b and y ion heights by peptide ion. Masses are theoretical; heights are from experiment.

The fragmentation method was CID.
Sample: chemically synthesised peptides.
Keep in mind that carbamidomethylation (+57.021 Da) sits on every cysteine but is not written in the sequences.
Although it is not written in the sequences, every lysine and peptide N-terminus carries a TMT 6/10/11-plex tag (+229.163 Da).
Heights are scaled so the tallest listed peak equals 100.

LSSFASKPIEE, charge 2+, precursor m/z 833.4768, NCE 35
{343.254, 11} <b1>
{430.286, 9} <b2>
{487.240, 10} <y4>
{501.787, 1} <y7(2+)>
{517.318, 9} <b3>
{575.321, 3} <y8(2+)>
{590.361, 85} <b7(2+)>
{618.837, 1} <y9(2+)>
{638.887, 7} <b8(2+)>
{662.353, 3} <y10(2+)>
{664.387, 14} <b4>
{695.429, 47} <b9(2+)>
{735.424, 20} <b5>
{759.950, 100} <b10(2+)>
{822.456, 5} <b6>
{844.498, 6} <y5>
{931.530, 18} <y6>
{1002.567, 15} <y7>
{1149.635, 11} <y8>
{1179.714, 20} <b7>
{1236.667, 9} <y9>
{1323.699, 22} <y10>

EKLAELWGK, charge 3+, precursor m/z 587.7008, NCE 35
{359.213, 10} <b1>
{376.276, 7} <y1>
{415.281, 18} <b3(2+)>
{433.297, 46} <y2>
{450.800, 26} <b4(2+)>
{515.321, 100} <b5(2+)>
{571.863, 91} <b6(2+)>
{619.377, 45} <y3>
{664.903, 19} <b7(2+)>
{693.413, 5} <b8(2+)>
{701.945, 12} <y8(2+)>
{732.461, 22} <y4>
{861.503, 11} <y5>
{932.540, 4} <y6>
{1029.635, 3} <b5>
{1045.624, 1} <y7>
{1142.719, 4} <b6>

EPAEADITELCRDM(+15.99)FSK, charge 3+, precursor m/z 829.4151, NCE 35
{359.213, 4} <b1>
{651.331, 1} <y8(2+)>
{656.345, 1} <b4>
{757.412, 1} <y4>
{807.903, 100} <b12(2+)>
{842.409, 4} <b6>
{865.417, 4} <b13(2+)>
{915.950, 1} <y13(2+)>
{1064.516, 8} <y16(2+)>
{1185.584, 1} <b9>

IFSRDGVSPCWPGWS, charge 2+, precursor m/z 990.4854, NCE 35
{292.129, 2} <y2>
{343.254, 8} <b1>
{446.203, 41} <y4>
{490.323, 5} <b2>
{502.790, 2} <b7(2+)>
{546.306, 4} <b8(2+)>
{577.355, 4} <b3>
{594.832, 3} <b9(2+)>
{632.283, 20} <y5>
{674.848, 36} <b10(2+)>
{733.456, 10} <b4>
{745.828, 7} <y13(2+)>
{767.887, 73} <b11(2+)>
{792.313, 2} <y6>
{816.414, 17} <b12(2+)>
{819.362, 2} <y14(2+)>
{844.924, 50} <b13(2+)>
{848.483, 100} <b5>
{889.366, 36} <y7>
{905.504, 11} <b6>
{937.964, 83} <b14(2+)>
{976.398, 25} <y8>
{1004.573, 24} <b7>
{1075.467, 5} <y9>
{1091.605, 52} <b8>
{1132.488, 19} <y10>
{1188.657, 2} <b9>
{1247.515, 1} <y11>
{1348.688, 13} <b10>
{1403.616, 4} <y12>
{1490.648, 11} <y13>
{1534.767, 71} <b11>
{1637.717, 19} <y14>
{1688.842, 4} <b13>

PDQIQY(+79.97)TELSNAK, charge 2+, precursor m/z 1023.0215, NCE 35
{376.276, 28} <y1>
{442.250, 100} <b2>
{447.313, 16} <y2>
{561.356, 16} <y3>
{570.308, 35} <b3>
{648.388, 31} <y4>
{683.393, 31} <b4>
{738.371, 1} <y10(2+)>
{761.472, 31} <y5>
{802.400, 2} <y11(2+)>
{811.451, 28} <b5>
{859.914, 2} <y12(2+)>
{890.514, 18} <y6>
{991.562, 64} <y7>
{1054.481, 15} <b6>
{1155.528, 7} <b7>
{1234.592, 20} <y8>
{1284.571, 24} <b8>
{1362.650, 6} <y9>
{1397.655, 32} <b9>
{1475.734, 16} <y10>
{1484.687, 2} <b10>
{1598.730, 9} <b11>
{1603.793, 9} <y11>
{1669.767, 18} <b12>
{1718.820, 3} <y12>

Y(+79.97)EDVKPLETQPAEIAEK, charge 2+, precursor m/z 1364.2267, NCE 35
{473.200, 2} <b1>
{505.318, 5} <y2>
{557.819, 2} <y8(2+)>
{576.355, 11} <y3>
{602.242, 8} <b2>
{672.864, 1} <y10(2+)>
{689.440, 14} <y4>
{717.269, 43} <b3>
{756.891, 1} <b8(2+)>
{777.932, 2} <y12(2+)>
{807.415, 1} <b9(2+)>
{816.338, 11} <b4>
{818.482, 8} <y5>
{871.444, 2} <b10(2+)>
{889.519, 4} <y6>
{919.971, 1} <b11(2+)>
{956.561, 7} <y13(2+)>
{986.572, 62} <y7>
{1006.096, 25} <y14(2+)>
{1020.011, 5} <b13(2+)>
{1063.609, 7} <y15(2+)>
{1076.553, 9} <b14(2+)>
{1112.071, 5} <b15(2+)>
{1114.631, 11} <y8>
{1128.130, 6} <y16(2+)>
{1173.596, 89} <b5>
{1176.592, 8} <b16(2+)>
{1215.678, 25} <y9>
{1270.648, 3} <b6>
{1344.721, 7} <y10>
{1383.733, 8} <b7>
{1457.805, 2} <y11>
{1512.775, 20} <b8>
{1554.858, 100} <y12>
{1613.823, 2} <b9>
{1741.881, 16} <b10>
{1838.934, 2} <b11>
{1909.971, 4} <b12>
{1912.116, 12} <y13>

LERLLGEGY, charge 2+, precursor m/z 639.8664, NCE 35
{239.103, 9} <y2>
{343.254, 5} <b1>
{371.245, 5} <b4(2+)>
{425.167, 1} <y4>
{427.787, 10} <b5(2+)>
{456.297, 14} <b6(2+)>
{472.297, 14} <b2>
{520.819, 100} <b7(2+)>
{538.251, 2} <y5>
{549.329, 32} <b8(2+)>
{628.398, 5} <b3>
{741.482, 3} <b4>
{807.436, 16} <y7>
{854.566, 7} <b5>
{911.588, 3} <b6>
{936.479, 11} <y8>
{1040.630, 4} <b7>
{1097.652, 2} <b8>

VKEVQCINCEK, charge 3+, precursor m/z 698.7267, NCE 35
{329.239, 8} <b1>
{333.178, 3} <y3(2+)>
{343.752, 6} <b2(2+)>
{376.276, 34} <y1>
{390.200, 3} <y4(2+)>
{408.273, 63} <b3(2+)>
{457.807, 43} <b4(2+)>
{505.318, 28} <y2>
{521.837, 78} <b5(2+)>
{526.757, 5} <y6(2+)>
{658.394, 65} <b7(2+)>
{665.349, 51} <y3>
{715.416, 40} <b8(2+)>
{779.392, 100} <y4>
{795.431, 12} <b9(2+)>
{815.539, 11} <b3>
{859.952, 34} <b10(2+)>
{883.471, 15} <y10(2+)>
{892.476, 31} <y5>
{914.608, 12} <b4>
{1042.666, 14} <b5>
{1052.507, 26} <y6>
{1180.565, 11} <y7>
{1202.697, 5} <b6>
{1279.634, 6} <y8>
{1315.781, 5} <b7>
{1408.676, 2} <y9>
{1429.824, 2} <b8>

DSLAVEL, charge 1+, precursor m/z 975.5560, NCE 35
{345.197, 11} <b1>
{432.229, 26} <b2>
{544.334, 2} <y5>
{545.313, 59} <b3>
{616.350, 100} <b4>
{715.419, 88} <b5>
{844.461, 80} <b6>